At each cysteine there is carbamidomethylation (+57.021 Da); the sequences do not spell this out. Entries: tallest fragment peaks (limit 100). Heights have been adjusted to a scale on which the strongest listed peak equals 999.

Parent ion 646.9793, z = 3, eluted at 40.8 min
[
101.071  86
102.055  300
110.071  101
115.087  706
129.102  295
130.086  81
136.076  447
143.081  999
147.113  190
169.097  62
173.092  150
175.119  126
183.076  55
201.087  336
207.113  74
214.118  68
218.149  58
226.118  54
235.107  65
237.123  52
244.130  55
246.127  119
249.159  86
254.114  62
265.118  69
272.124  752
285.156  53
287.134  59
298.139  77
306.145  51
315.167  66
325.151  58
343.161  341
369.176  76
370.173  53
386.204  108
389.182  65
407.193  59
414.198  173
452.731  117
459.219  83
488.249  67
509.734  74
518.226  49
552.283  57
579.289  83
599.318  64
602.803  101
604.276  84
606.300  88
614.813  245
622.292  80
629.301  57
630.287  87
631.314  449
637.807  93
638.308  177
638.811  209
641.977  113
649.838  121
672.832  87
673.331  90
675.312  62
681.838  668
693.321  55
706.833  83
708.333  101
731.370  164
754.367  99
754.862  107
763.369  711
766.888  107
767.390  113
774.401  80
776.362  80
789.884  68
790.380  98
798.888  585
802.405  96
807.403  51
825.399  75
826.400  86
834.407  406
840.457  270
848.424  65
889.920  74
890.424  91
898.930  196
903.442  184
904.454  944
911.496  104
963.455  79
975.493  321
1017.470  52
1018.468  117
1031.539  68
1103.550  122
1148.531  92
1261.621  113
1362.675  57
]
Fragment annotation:
y1 147.113
y4 579.289
y5 708.333
y6 807.403
y7 904.454
y7^2+ 452.731
y8 975.493
y8^2+ 488.249
y9 1103.550
y9^2+ 552.283
y10^2+ 602.803
y11 1261.621
y11^2+ 631.314
y12 1362.675
y12^2+ 681.838
y13^2+ 763.369
y14^2+ 798.888
y15^2+ 834.407
y16^2+ 898.930
b2 143.081
b3 272.124
b4 343.161
b5 414.198
y1-H2O 129.102
y1-NH3 130.086
y6-NH3 790.380
y7-CH4SO 840.457
y8-CH4SO 911.496
y11-CH4SO^2+ 599.318
y12-CH4SO^2+ 649.838
y12-H2O^2+ 672.832
y13-CH4SO^2+ 731.370
y13-H2O^2+ 754.367
y13-NH3^2+ 754.862
y14-CH4SO^2+ 766.888
y14-H2O^2+ 789.884
y15-CH4SO^2+ 802.405
y15-H2O^2+ 825.399
y16-H2O^2+ 889.920
b3-H2O 254.114
b4-H2O 325.151
b11-H2O 1017.470
a2 115.087
a3 244.130
a4 315.167
a5 386.204
int AP 169.097
int AE-CO 173.092
int AE-H2O 183.076
int AE 201.087
int AY-CO 207.113
int AY 235.107
int YT-CO 237.123
int YT 265.118
int GTQ 287.134
int AAY 306.145
int AAYT 407.193
Q immonium 101.071
E immonium 102.055
Y immonium 136.076
y12-H2O^2+ isotope 673.331
y14-CH4SO^2+ isotope 767.390
y16-H2O^2+ isotope 890.424
Proposed peptides:
- AAEAAYTGTQAPVEEM[+15.9949]RK, probability 0.99
Precursor error: +0.4 ppm
Bonds covered: 14 of 17
Precursor neutral mass: 1937.916 Da
Order taken from the database: E15-R17

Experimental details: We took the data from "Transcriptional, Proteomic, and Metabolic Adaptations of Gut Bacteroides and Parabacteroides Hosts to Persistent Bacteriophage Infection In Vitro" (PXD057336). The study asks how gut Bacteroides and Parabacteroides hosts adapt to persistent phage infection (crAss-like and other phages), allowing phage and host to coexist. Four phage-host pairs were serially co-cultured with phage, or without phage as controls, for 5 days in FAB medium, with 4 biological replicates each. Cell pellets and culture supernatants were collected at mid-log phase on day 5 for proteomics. Protease: trypsin. Mass spectrometer: Orbitrap Exploris 480. Fragmentation method: HCD.